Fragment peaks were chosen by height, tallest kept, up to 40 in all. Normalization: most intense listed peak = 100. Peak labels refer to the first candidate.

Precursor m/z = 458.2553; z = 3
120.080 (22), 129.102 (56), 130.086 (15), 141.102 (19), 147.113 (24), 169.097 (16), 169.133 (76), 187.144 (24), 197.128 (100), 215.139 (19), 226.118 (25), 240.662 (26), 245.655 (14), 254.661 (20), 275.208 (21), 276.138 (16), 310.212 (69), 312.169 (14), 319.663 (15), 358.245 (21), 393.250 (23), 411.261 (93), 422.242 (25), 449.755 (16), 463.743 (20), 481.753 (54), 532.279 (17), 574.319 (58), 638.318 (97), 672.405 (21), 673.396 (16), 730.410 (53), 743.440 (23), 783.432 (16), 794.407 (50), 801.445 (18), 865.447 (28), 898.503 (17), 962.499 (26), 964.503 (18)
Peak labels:
147.113 y1
275.208 y2
422.242 y3
638.318 y5
319.663 y5++
794.407 y7
865.447 y8
962.499 y9
481.753 y9++
532.279 y10++
197.128 b2
310.212 b3
411.261 b4
129.102 y1-H2O
130.086 y1-NH3
358.245 y3-CH4SO
574.319 y5-CH4SO
730.410 y7-CH4SO
801.445 y8-CH4SO
898.503 y9-CH4SO
449.755 y9-CH4SO++
393.250 b4-H2O
169.133 a2
141.102 internal-PA-CO
169.097 internal-PA
187.144 internal-LT-CO
215.139 internal-LT
226.118 internal-PAG
276.138 internal-M[+15.9949]K
Best candidate: [+26.0157]-VALTPAGVSEM[+15.9949]KK
Confidence: probable, 90%
Calculated mass: 1371.7432 Da
Mass error: +0.6 ppm
Explained intensity: 84%
Bonds covered: 9 of 12
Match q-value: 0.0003
Taxon: Flavobacterium johnsoniae
Stretches of unproven order: V1-A2, G7-V8, S9-E10

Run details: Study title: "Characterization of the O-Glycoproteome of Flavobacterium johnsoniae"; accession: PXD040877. Taxon: Flavobacterium johnsoniae UW101. Experimental condition: strain: UW101; extract: SDS-PAGE gel bands, trypsin digest. Protease used: trypsin. The measurements were made on Orbitrap Fusion Lumos.